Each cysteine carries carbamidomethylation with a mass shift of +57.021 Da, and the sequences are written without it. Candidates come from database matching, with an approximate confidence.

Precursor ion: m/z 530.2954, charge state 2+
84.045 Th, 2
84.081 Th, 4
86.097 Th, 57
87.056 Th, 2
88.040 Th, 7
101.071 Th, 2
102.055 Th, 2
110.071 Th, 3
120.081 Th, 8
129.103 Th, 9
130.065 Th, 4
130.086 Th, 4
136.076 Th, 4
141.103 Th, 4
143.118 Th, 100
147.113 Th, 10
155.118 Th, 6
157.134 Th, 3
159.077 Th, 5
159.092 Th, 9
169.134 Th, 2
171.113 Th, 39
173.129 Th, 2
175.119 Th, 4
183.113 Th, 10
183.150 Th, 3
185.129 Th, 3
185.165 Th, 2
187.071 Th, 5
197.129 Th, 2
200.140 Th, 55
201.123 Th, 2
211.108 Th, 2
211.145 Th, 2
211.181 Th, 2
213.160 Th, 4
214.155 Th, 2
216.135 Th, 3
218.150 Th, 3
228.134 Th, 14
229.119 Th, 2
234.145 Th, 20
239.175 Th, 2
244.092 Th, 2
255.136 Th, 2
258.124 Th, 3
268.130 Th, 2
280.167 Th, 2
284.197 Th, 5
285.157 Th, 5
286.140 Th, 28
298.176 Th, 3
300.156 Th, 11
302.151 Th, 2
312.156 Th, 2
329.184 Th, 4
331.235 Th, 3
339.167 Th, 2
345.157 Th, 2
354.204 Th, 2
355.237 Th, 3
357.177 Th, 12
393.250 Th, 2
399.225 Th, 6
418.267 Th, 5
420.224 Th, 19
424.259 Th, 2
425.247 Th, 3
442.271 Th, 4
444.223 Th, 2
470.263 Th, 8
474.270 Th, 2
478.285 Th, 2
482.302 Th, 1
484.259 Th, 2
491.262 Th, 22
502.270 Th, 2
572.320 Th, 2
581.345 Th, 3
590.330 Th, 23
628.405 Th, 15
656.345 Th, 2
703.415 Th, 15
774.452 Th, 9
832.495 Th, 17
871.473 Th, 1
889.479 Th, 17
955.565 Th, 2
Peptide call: GLDALVAWSK - 99%
Modifications: none
Molecular formula: C49H78N12O14
Explained intensity: 68%
Bonds covered: 8 of 9
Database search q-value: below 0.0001
Source protein: Branched-chain amino acid transport system substrate-binding protein (FRAAL3391, Q0RKC3)
Residues the ladder does not order: G1-L2
Peak identities: {"84.081": "immonium K-NH3", "86.097": "immonium L/I", "88.040": "immonium D", "129.103": "y(1)-H2O", "130.086": "y(1)-NH3", "143.118": "a(2)", "147.113": "y(1)", "157.134": "internal AL-CO", "159.077": "internal DA-CO", "159.092": "immonium W", "171.113": "b(2)", "185.129": "internal AL", "185.165": "internal LV-CO", "187.071": "internal DA", "201.123": "internal LD-CO", "213.160": "internal LV", "216.135": "y(2)-H2O", "229.119": "internal LD", "234.145": "y(2)", "258.124": "internal AW", "268.130": "b(3)-H2O", "284.197": "internal ALV", "286.140": "b(3)", "300.156": "internal LDA", "329.184": "a(4)", "339.167": "b(4)-H2O", "345.157": "internal AWS", "355.237": "internal ALVA", "357.177": "b(4)", "399.225": "internal DALV", "420.224": "y(3)", "444.223": "internal VAWS", "470.263": "b(5)", "491.262": "y(4)", "572.320": "y(5)-H2O", "590.330": "y(5)", "703.415": "y(6)", "774.452": "y(7)", "871.473": "y(8)-H2O", "889.479": "y(8)"}
Another precursor seems to contribute: NIGFPLSLAK [z=2] - y(2) 218.150, b(2) 228.134, b(3) 285.157, y(3) 331.235, y(4) 418.267, y(6) 628.405, y(8) 832.495

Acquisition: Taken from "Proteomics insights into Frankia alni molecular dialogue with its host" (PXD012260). Taxonomy: Frankia alni ACN14a. The peptides result from digestion with trypsin. Note that the instrument was Q Exactive.